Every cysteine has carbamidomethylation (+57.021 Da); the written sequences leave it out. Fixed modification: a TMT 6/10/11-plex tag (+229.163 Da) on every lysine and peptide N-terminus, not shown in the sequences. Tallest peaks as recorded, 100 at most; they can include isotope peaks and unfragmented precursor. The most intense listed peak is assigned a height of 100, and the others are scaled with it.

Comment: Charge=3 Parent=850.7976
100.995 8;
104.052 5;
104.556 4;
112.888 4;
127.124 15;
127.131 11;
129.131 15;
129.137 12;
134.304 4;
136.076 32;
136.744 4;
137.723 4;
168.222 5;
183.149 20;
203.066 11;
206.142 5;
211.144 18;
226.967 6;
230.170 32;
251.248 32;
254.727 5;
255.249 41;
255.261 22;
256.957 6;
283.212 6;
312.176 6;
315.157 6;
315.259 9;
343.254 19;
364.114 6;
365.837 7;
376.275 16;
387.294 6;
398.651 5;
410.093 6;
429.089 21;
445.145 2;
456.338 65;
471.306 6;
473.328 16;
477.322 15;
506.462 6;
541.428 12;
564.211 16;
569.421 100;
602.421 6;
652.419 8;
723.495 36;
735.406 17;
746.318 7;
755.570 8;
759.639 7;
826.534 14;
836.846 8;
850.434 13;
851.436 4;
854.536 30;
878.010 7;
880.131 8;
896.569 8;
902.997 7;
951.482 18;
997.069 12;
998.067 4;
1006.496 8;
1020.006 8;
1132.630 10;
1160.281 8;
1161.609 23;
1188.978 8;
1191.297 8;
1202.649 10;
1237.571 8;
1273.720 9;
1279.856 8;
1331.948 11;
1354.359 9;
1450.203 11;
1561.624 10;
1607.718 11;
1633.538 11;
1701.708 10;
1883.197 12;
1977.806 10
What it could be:
  ILIPGMYDSVAPLTDEETK | 99%
Mods: only the fixed ones; Formula: C109[13C]8H190N22[15N]2O36S; Precursor error: +0.2 ppm; Share of listed intensity explained: 46%; Protein's organism: Cyprinodon variegatus
Assignments: 104.052 (imm M), 127.124 (tag reporter), 127.131 (tag reporter), 129.131 (tag reporter), 129.137 (tag reporter), 136.076 (imm Y), 230.170 (whole tag), 315.259 (a1), 343.254 (b1), 376.275 (y1), 456.338 (b2), 477.322 (y2), 541.428 (a3), 564.211 (int PGMYD), 569.421 (b3), 723.495 (b5), 735.406 (y4), 854.536 (b6), 951.482 (y6), 1132.630 (b8), 1161.609 (y8)

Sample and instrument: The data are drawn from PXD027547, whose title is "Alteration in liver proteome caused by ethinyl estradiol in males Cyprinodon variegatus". The sample analysed here came from Cyprinodon variegatus. Conditions of this sample: run type: fraction series; material: liver; sex: male; TMT mix: 5 ethinyl estradiol 100 ng/L pools and 5 solvent control (DMSO) pools; time: 7 days exposure. Peptides were generated by digestion with trypsin. Mass spectrometer used: LTQ Orbitrap Elite.